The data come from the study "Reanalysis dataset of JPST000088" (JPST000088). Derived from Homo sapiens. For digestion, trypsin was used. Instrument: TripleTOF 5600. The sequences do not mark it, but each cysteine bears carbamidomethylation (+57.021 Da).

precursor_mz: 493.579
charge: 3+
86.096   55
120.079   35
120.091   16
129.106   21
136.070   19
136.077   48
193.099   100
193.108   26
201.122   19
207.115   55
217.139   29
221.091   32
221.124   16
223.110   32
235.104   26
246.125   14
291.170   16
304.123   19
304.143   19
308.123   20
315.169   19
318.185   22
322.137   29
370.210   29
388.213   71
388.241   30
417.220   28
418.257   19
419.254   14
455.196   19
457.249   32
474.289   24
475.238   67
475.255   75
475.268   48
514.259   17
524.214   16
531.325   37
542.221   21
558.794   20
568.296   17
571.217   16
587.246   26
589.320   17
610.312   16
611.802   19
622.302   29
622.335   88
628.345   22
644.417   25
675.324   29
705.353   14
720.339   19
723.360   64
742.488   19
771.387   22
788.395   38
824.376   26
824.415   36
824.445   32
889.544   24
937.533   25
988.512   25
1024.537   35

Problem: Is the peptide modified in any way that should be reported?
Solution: Modifications to report: none.

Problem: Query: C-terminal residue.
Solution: Lysine (K).

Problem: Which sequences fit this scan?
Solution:
1. GYSFSLTTFSPSGK (99%)

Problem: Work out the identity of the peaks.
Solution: 291.170: y3+; 388.213: y4+; 475.255: y5+; 723.360: y7+; 824.415: y8+; 1024.537: y10+; 221.091: b2+; 308.123: b3+; 455.196: b4+; 542.221: b5+; 370.210: y4-H2O+; 457.249: y5-H2O+; 705.353: y7-H2O+; 524.214: b5-H2O+; 193.099: a2+; 322.137: internal SFS; 86.096: imm L/I; 120.079: imm F; 136.077: imm Y